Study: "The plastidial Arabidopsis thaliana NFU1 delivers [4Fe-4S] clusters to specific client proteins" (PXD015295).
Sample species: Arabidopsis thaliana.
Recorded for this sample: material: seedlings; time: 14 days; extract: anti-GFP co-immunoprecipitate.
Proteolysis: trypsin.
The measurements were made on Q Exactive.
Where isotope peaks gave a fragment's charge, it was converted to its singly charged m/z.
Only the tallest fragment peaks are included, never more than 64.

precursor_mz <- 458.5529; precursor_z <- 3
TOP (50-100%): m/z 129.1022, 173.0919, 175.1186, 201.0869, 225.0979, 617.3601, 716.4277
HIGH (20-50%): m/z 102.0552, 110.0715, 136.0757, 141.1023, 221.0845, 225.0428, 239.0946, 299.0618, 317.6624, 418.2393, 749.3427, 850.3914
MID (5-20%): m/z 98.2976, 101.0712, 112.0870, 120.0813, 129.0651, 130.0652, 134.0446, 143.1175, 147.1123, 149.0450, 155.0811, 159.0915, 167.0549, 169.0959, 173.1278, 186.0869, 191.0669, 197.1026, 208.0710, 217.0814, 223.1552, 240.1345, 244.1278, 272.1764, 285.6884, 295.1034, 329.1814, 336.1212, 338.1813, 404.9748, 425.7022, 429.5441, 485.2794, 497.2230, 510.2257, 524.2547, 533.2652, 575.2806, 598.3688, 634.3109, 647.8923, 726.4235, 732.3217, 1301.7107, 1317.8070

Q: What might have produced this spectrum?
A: SHIWTDTDKDR (confident, 99%)

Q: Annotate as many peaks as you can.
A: [(225.0979, "b2"), (175.1186, "y1"), (850.3914, "y7"), (110.0715, "immonium H"), (317.6624, "y5^2"), (418.2393, "y3"), (749.3427, "y6"), (338.1813, "b3"), (533.2652, "y4"), (159.0915, "immonium W"), (429.5441, "y10^3"), (197.1026, "a2"), (634.3109, "y5"), (112.0870, "immonium R-NH3"), (524.2547, "b4"), (732.3217, "y6-NH3"), (510.2257, "y8-NH3^2"), (575.2806, "y9^2"), (425.7022, "y7^2")]